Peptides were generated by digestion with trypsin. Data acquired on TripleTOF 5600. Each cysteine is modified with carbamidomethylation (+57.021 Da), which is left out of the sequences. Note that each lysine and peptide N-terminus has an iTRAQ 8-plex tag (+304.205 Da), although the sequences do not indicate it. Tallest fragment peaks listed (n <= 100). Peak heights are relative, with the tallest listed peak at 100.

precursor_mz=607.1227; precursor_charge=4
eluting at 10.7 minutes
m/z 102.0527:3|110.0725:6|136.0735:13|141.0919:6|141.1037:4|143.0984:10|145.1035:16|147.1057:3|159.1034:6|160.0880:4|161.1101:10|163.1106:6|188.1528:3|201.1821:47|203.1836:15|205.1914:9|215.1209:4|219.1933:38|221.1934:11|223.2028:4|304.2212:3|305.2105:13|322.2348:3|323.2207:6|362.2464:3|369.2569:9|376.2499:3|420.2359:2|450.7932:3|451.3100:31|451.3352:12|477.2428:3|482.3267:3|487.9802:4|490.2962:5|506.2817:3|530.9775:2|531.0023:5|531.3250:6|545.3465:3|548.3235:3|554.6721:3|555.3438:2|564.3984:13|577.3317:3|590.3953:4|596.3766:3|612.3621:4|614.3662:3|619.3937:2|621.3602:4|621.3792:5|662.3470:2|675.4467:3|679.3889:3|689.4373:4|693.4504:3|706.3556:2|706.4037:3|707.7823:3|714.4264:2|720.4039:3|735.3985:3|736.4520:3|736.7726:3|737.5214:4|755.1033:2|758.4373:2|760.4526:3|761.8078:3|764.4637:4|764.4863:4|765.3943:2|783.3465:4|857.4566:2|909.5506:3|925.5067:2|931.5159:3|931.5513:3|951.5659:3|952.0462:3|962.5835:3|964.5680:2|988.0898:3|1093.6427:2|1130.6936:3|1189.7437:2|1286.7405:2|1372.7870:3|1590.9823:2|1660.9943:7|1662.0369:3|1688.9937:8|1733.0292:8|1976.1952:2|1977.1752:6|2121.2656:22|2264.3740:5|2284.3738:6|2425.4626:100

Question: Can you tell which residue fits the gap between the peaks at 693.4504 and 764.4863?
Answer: The gap is 71.0359, which matches alanine (A), residue mass 71.0371.

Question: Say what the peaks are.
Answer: 451.3100 = y1 +K, 564.3984 = y2 +L, 693.4504 = y3 +E, 764.4863 = y4 +A, 964.5680 = y6 +EA, 1688.9937 = y9 +YKE, 737.5214 = b1 +K, 369.2569 = b1^2, 450.7932 = b2^2 +Y, 487.9802 = b4^3 +KE, 1590.9823 = b5 +E, 531.0023 = b5^3, 554.6721 = b6^3 +A, 1733.0292 = b7 +A, 931.5513 = b8^2 +E, 621.3602 = b8^3, 988.0898 = b9^2 +L, 675.4467 = y3-18, 136.0735 = imm(Y)

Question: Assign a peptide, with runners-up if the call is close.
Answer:
1. KYKEEAAELK (near certain, 99%)

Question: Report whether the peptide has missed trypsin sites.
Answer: The number of missed sites is 2: after K1 and K3.

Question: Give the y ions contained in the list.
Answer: y1, y2, y3, y4, y6 and y9.

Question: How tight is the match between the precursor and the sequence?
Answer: Calc. m/z 607.1238, error -1.9 ppm.

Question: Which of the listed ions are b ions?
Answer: b1, b2, b4, b5, b6, b7, b8 and b9.